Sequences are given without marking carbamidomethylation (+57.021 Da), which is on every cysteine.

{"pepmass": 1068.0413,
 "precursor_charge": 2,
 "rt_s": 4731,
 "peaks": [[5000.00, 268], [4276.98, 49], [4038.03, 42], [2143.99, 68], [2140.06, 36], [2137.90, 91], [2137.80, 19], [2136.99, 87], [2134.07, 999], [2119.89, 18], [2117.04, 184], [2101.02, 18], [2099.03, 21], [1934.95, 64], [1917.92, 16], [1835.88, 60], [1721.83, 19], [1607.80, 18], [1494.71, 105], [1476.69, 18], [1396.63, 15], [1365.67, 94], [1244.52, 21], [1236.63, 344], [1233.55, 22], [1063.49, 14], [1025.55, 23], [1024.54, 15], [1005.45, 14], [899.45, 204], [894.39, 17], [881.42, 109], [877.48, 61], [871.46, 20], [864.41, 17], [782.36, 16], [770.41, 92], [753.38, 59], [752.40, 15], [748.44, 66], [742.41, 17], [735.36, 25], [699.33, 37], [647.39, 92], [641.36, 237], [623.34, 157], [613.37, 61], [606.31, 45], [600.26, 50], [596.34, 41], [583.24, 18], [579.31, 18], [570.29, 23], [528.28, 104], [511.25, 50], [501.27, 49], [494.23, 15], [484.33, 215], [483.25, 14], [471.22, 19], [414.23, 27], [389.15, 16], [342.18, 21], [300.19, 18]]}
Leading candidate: SLVNDIQEPDFETYPLVR (confidence 75%); alternatively none of these (confidence 25%)
Annotated peaks:
  300.19 b(3)
  414.23 b(4)
  471.22 NDIQ internal
  484.33 y(4)
  511.25 b(5)-H2O
  570.29 y(9) 2+
  647.39 y(5)
  742.41 a(7)
  748.44 y(6)
  752.40 b(7)-H2O
  753.38 b(7)-NH3
  770.41 b(7)
  871.46 a(8)
  877.48 y(7)
  899.45 b(8)
  1024.54 y(8)
  1236.63 y(10)
  1365.67 y(11)
  1476.69 y(12)-NH3
  1721.83 y(14)
  1835.88 y(15)
  1917.92 y(16)-NH3
  1934.95 y(16)

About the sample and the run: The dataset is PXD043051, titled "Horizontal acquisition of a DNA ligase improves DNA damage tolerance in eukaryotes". Sample organism: Adineta vaga. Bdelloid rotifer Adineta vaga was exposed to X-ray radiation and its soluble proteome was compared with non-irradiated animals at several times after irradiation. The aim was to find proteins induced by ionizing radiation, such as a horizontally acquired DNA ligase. Recorded for this sample: material: whole animal soluble protein extract. Digestion enzyme: trypsin. Acquisition was done on timsTOF Pro.